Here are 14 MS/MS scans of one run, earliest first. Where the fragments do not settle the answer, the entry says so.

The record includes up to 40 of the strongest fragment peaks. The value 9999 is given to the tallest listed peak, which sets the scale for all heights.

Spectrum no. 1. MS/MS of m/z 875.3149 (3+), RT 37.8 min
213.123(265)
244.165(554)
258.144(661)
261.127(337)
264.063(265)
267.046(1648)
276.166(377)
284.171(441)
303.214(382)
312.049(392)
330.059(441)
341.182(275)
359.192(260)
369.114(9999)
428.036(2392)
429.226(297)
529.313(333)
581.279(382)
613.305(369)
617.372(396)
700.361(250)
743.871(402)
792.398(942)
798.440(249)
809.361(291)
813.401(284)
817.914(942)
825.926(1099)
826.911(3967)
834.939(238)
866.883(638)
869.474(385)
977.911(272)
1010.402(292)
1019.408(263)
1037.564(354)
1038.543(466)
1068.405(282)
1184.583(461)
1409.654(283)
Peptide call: TGVTS(ph)TS(ph)DS(ph)EEEGDDQEGEKKR [less likely, 30%]; alternatively TGVTS(ph)T(ph)SDS(ph)EEEGDDQEGEKKR [less likely, 25%]; alternatively TGVTST(ph)S(ph)DS(ph)EEEGDDQEGEKKR [less likely, 20%]
The site of the modification is ambiguous.
Assignments (top candidate):
mz,ion
258.14,b3+
617.37,y5+
303.21,y2+
581.28,y10++
429.23,y7-NH3++
341.18,b4-H2O+
359.19,b4+

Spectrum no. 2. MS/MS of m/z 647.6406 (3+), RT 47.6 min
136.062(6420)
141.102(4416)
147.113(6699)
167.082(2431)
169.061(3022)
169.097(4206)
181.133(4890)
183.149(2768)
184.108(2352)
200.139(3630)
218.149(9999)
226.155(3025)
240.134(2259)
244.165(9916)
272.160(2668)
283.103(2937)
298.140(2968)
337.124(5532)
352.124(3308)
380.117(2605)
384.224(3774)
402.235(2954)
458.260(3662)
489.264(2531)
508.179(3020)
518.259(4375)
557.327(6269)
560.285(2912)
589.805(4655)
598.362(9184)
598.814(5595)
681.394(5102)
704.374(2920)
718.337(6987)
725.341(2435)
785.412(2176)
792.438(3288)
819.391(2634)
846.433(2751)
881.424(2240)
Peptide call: KTEVVM(ox)NSQQT(ph)PVGTPK isolated at M+1 [about even, 50%]; alternatively KTEVVM(ox)N(deam)S(ph)QQTPVGTPK [less likely, 35%]
Assignments (top candidate):
mz,ion
244.17,y2+
598.36,y6+
147.11,y1+
557.33,b5+
681.39,y7-H3PO4+
384.22,y4-H2O+
458.26,b4+
226.16,y2-H2O+
402.24,y4+
704.37,b6+

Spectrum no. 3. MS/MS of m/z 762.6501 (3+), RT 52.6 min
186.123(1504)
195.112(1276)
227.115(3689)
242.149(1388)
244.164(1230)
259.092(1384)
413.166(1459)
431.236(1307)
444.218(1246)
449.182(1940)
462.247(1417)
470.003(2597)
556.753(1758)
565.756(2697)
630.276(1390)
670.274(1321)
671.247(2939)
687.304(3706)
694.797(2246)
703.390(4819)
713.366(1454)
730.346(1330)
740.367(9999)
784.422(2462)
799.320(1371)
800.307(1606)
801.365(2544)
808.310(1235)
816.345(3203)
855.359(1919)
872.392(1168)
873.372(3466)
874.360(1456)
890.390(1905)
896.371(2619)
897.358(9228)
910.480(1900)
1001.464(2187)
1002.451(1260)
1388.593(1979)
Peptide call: not identified

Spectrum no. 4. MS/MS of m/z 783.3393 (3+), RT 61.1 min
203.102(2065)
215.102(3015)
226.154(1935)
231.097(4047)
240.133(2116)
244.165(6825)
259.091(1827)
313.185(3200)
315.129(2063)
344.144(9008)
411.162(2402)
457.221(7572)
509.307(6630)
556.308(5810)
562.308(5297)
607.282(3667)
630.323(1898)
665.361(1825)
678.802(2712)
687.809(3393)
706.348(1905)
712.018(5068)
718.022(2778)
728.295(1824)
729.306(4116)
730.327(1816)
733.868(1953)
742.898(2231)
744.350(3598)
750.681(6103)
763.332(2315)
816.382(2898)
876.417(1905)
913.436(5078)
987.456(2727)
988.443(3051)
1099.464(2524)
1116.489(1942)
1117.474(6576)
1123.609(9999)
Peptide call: EEAAGRN(deam)TSAEKELS(ph)SPVS(ph)PK [highly likely, 90%]
Assignments:
mz,ion
244.17,y2+
509.31,y5-H3PO4+
1117.47,b11+
750.68,prec-H3PO4+++
729.31,b7+
231.10,a2+
607.28,y5+
744.35,b14++
687.81,b13++
313.19,y3-H3PO4+
678.80,b13-H2O++
1099.46,b11-H2O+
411.16,y3+
763.33,y7-H3PO4+
226.15,y2-H2O+
876.42,y8-H3PO4+
259.09,b2+

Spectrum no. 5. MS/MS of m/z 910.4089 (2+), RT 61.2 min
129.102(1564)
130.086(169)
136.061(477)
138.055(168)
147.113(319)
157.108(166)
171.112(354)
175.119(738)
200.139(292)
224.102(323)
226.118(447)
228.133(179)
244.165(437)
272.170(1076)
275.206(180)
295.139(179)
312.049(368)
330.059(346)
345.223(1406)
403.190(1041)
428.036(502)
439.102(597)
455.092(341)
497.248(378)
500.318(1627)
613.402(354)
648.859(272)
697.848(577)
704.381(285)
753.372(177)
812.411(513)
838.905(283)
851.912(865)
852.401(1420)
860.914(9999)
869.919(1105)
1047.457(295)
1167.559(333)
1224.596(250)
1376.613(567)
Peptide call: RQET(ph)ENKYETDLGR isolated at M+1 [about even, 55%]
Assignments:
mz,ion
860.91,prec-H3PO4++
345.22,y3+
175.12,y1+
1376.61,b11-H3PO4+
497.25,b4-H3PO4+
171.11,LG internal
1224.60,y10+
157.11,y1-H2O+

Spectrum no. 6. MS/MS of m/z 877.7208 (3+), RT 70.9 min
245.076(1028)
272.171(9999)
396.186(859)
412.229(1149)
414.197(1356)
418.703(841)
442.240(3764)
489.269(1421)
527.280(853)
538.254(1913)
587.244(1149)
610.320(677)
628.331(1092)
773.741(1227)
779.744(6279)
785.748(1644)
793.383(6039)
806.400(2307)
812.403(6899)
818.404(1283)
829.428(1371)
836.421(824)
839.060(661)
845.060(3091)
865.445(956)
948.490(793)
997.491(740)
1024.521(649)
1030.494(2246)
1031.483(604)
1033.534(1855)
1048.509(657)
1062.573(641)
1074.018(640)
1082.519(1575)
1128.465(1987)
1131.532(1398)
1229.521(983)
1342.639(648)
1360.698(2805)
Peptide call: ARVDHGAEIITQS(ph)PGRS(ph)SVAS(ph)PR [about even, 45%]; alternatively ARVDHGAEIITQS(ph)PGRSS(ph)VAS(ph)PR [less likely, 35%]
The site of the modification is ambiguous.
Assignments (top candidate):
mz,ion
272.17,y2+
442.24,b4+
845.06,prec-H3PO4+++
1360.70,b13-H3PO4+
538.25,y10-H3PO4++
412.23,y4-H3PO4+
587.24,y10++
418.70,b8++
1062.57,b10+

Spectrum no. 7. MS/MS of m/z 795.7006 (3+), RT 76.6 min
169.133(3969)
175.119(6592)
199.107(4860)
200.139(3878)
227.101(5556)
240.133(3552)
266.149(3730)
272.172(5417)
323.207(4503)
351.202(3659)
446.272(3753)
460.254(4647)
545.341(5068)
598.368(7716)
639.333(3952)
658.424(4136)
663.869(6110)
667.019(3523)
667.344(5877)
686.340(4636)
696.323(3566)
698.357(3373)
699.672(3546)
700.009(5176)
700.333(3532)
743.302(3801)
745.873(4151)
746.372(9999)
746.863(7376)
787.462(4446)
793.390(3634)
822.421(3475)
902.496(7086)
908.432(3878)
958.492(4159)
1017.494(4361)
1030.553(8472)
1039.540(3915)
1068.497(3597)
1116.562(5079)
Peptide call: TST(ph)PTGHGAS(ph)PAKQDELVISAR isolated at M+2 [about even, 45%]; alternatively TS(ph)TPTGHGAS(ph)PAKQDELVISAR isolated at M+2 [less likely, 20%]; alternatively T(ph)STPTGHGAS(ph)PAKQDELVISAR isolated at M+2 [less likely, 10%]
The site of the modification is ambiguous.
Assignments (top candidate):
mz,ion
1030.55,y9+
902.50,y8+
175.12,y1+
663.87,y12++
545.34,y5+
787.46,y7+
958.49,y19-H3PO4++
658.42,y6+
908.43,y17++
446.27,y4+

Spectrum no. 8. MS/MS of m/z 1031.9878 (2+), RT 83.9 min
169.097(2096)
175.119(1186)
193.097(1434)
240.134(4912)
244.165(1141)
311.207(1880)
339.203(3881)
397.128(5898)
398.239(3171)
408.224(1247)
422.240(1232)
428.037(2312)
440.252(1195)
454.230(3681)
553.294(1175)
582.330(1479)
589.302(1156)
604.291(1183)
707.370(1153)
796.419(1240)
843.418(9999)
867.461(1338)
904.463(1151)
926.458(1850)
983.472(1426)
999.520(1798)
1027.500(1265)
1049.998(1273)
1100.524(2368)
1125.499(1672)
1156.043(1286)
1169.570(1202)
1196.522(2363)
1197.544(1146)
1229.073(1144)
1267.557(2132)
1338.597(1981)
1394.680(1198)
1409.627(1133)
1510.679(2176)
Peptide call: DVPAAVTAAAATT(ph)PAAEDAAAK [highly likely, 85%]
Assignments:
mz,ion
843.42,y9+
240.13,PAA internal
339.20,VPAA internal
454.23,b5+
1196.52,y12+
1510.68,y16+
1267.56,y13+
169.10,PA internal
1338.60,y14+
926.46,y10-H3PO4+
1125.50,y11+
867.46,b10+
1027.50,y11-H3PO4+
796.42,b9+
1169.57,y13-H3PO4+
440.25,PAAVT internal
604.29,y6+
553.29,b6+
707.37,b8-H2O+
1409.63,y15+

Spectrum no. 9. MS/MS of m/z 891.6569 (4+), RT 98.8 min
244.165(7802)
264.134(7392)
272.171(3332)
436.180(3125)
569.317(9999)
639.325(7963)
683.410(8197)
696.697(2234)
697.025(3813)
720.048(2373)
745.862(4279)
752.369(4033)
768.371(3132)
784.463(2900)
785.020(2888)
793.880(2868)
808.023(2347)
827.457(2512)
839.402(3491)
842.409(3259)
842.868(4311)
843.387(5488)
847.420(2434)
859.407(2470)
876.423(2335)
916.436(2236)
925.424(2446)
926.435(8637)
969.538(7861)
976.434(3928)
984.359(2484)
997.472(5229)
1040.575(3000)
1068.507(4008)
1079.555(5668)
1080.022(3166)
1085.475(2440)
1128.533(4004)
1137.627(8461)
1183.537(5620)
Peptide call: SPSPPDGS(ph)PAAT(ph)PEIRVNHEPEPAGGATPGATLPK isolated at M+1 [less likely, 10%]; alternatively SPS(ph)PPDGS(ph)PAATPEIRVNHEPEPAGGATPGATLPK isolated at M+1 [less likely, 10%]; alternatively S(ph)PSPPDGS(ph)PAATPEIRVN(deam)HEPEPAGGATPGATLPK [less likely, 10%]; alternatively S(ph)PS(ph)PPDGSPAATPEIRVNHEPEPAGGATPGATLPK isolated at M+1 [less likely, 10%]
Assignments (top candidate):
mz,ion
569.32,y13++
1137.63,y13+
683.41,y7+
969.54,y11+
244.17,y2+
1040.58,y12+
784.46,y8+

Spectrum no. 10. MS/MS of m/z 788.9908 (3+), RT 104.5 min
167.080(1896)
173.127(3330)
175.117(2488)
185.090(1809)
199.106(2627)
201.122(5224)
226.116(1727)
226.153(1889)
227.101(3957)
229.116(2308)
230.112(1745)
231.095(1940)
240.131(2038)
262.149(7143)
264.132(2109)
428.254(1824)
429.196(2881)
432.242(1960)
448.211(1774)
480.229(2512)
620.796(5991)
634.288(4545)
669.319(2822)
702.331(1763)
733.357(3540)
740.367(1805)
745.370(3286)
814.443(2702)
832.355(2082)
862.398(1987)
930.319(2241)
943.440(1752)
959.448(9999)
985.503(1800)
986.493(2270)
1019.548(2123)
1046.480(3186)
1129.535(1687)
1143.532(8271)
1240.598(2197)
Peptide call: SLS(ph)PKS(ph)TS(ph)PPPSPEVWADSR [about even, 50%]; alternatively SLS(ph)PKST(ph)S(ph)PPPSPEVWADSR [less likely, 20%]; alternatively SLS(ph)PKS(ph)T(ph)SPPPSPEVWADSR [less likely, 10%]; alternatively SLSPKS(ph)T(ph)S(ph)PPPSPEVWADSR [less likely, 5%]
The site of the modification is ambiguous.
Assignments (top candidate):
mz,ion
959.45,y8+
1143.53,y10+
262.15,y2+
620.80,y11++
201.12,b2+
634.29,y5+
227.10,PE internal
733.36,y6+
173.13,a2+
1046.48,y9+
669.32,y12++
199.11,PE-CO internal
480.23,y8++
175.12,y1+
229.12,EV internal
862.40,y7+
167.08,PS-H2O internal
226.15,PK internal
185.09,PS internal
448.21,y4+

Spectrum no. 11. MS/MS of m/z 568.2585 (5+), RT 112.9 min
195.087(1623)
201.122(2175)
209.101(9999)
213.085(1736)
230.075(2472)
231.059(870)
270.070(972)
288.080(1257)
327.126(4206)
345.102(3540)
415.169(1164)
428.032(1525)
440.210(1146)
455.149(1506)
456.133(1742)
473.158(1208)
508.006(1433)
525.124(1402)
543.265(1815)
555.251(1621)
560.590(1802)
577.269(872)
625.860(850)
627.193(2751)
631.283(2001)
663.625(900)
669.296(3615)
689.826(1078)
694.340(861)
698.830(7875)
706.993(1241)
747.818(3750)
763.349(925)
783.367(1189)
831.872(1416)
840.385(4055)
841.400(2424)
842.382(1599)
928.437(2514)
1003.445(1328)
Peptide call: HGGYKPSDEHKTDLNPDNLQGGDDLD [highly likely, 85%]
Assignments:
mz,ion
327.13,NPD internal
840.39,b15++
669.30,b18+++
345.10,GGDD internal
230.08,GGD internal
631.28,b17+++
543.27,b5+
560.59,b15+++
195.09,b2+
842.38,b8+
831.87,b15-NH3++
1003.45,b18++
288.08,GDD internal
706.99,b19+++
783.37,b14++
415.17,b4+
440.21,DLNP internal

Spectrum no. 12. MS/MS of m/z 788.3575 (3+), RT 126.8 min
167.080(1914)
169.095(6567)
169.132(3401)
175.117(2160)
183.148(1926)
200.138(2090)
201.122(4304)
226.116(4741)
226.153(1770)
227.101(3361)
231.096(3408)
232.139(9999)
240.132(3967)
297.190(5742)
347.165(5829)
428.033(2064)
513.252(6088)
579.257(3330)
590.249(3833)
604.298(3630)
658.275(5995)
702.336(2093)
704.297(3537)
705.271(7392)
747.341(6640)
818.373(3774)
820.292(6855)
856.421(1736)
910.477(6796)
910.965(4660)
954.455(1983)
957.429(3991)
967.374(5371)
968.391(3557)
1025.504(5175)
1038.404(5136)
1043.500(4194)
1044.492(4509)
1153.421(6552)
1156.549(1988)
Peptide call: ADPAQAADTLALNHQM(ox)VT(ph)QDR isolated at M+1 [about even, 50%]
Assignments:
mz,ion
747.34,y6-H3PO4+
1025.50,b11+
175.12,y1+
954.46,b10+

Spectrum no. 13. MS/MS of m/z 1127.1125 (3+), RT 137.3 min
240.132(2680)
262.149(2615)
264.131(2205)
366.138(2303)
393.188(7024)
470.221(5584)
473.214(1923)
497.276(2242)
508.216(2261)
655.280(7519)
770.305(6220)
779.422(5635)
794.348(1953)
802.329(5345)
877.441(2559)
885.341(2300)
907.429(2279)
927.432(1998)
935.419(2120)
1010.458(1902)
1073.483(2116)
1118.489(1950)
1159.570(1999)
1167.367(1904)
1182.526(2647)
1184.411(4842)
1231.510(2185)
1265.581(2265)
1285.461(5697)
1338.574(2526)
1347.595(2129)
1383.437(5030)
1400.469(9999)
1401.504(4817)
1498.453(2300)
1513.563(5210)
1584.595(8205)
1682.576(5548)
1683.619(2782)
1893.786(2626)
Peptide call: GYSSLDQS(ph)PDEKPLVALDTDS(ph)DDDFDMSR isolated at M+1 [about even, 40%]; alternatively GYSS(ph)LDQSPDEKPLVALDTDS(ph)DDDFDMSR isolated at M+1 [less likely, 30%]; alternatively GYS(ph)SLDQSPDEKPLVALDTDS(ph)DDDFDMSR isolated at M+1 [less likely, 20%]
The site of the modification is ambiguous.
Assignments (top candidate):
mz,ion
1400.47,y12-H3PO4+
1584.60,y14-H3PO4+
655.28,y5+
393.19,y3+
770.31,y6+
1285.46,y11-H3PO4+
470.22,PDEK internal
1682.58,y14+
1513.56,y13-H3PO4+
1383.44,y11+
1184.41,y10-H3PO4+
1893.79,y17-H3PO4+
262.15,y2+
885.34,y7+
1498.45,y12+
508.22,y4+
1167.37,y9+

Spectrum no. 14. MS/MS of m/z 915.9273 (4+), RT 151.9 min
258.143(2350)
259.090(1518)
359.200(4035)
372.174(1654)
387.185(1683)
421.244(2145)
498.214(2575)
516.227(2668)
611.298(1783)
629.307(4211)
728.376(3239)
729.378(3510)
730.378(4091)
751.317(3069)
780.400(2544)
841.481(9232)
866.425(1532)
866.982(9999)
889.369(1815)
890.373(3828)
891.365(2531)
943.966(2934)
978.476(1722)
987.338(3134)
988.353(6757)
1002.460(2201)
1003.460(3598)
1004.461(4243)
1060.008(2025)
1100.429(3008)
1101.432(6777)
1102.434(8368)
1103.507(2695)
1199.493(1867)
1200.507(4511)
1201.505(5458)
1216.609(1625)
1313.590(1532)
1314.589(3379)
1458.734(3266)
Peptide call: SGSEYNLPTFM(ox)SLYS(ph)PTETPSGSSTTPSSGRPLK isolated at M+1 [about even, 60%]
Assignments:
mz,ion
841.48,y8+
1458.73,y15+
751.32,b7+
943.97,y19++
780.40,y16++
421.24,y8++
1060.01,y21-H3PO4++
978.48,y20-H3PO4++

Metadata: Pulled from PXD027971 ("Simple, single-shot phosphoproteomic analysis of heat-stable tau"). The study covers Macaca mulatta and Rattus norvegicus. Digestion of the proteins employed trypsin. Mass spectrometer used: Q Exactive.